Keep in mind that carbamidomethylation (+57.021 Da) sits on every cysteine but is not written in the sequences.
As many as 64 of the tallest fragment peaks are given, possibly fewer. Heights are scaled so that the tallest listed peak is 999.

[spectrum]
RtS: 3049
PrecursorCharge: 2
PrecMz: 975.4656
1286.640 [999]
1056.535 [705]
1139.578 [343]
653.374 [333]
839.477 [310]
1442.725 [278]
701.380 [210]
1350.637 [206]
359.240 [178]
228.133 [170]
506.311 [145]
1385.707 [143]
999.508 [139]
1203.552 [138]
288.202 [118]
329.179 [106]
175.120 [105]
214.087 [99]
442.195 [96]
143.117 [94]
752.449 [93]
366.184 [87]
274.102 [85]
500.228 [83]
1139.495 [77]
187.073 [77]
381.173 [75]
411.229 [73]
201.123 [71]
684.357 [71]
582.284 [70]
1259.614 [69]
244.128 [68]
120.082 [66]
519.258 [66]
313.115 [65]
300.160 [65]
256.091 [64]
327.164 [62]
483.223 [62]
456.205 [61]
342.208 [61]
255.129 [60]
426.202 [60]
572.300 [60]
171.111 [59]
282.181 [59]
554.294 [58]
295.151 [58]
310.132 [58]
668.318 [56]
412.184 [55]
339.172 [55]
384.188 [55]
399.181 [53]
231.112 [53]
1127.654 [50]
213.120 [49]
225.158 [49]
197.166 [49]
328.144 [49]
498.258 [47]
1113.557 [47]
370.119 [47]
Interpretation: GLGESGVFM(ox)GCSVFFAIR
Estimated confidence: 99%
PTMs: oxidation on M9; Calculated mass: 1948.9175 Da; Share of listed intensity explained: 65%; Protein: Aldehyde oxidase 1 (AOX1, P80456); Species: Oryctolagus cuniculus
Ions assigned:
* 175.120 = y1
* 288.202 = y2
* 359.240 = y3
* 506.311 = y4
* 653.374 = y5
* 752.449 = y6
* 839.477 = y7
* 999.508 = y8
* 1056.535 = y9
* 1203.552 = y10
* 1350.637 = y11
* 171.111 = b2
* 228.133 = b3
* 342.208 = y3-NH3
* 1286.640 = y11-CH4SO
* 1385.707 = y12-CH4SO
* 1442.725 = y13-CH4SO
* 339.172 = b4-H2O
* 426.202 = b5-H2O
* 483.223 = b6-H2O
* 582.284 = b7-H2O
* 143.117 = a2
* 187.073 = int. GE
* 244.128 = int. SGV
* 256.091 = int. GES-H2O
* 274.102 = int. GES
* 366.184 = int. FFA
* 120.082 = immonium F

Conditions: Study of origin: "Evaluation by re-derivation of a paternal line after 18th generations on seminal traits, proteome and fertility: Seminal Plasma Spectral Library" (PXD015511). The sample was obtained from Oryctolagus cuniculus. Pooled seminal plasma was resolved by 1D SDS-PAGE into 5 slices, in-gel trypsin digested, and analysed by nano-LC (C18, 30 min gradient) on a TripleTOF 5600 in data-dependent acquisition for a spectral library. Conditions of this sample: strain: paternal line R; material: seminal plasma; extract: 1D SDS-PAGE gel slices, in-gel trypsin digest. Protease for the digest: trypsin. Instrument = TripleTOF 5600.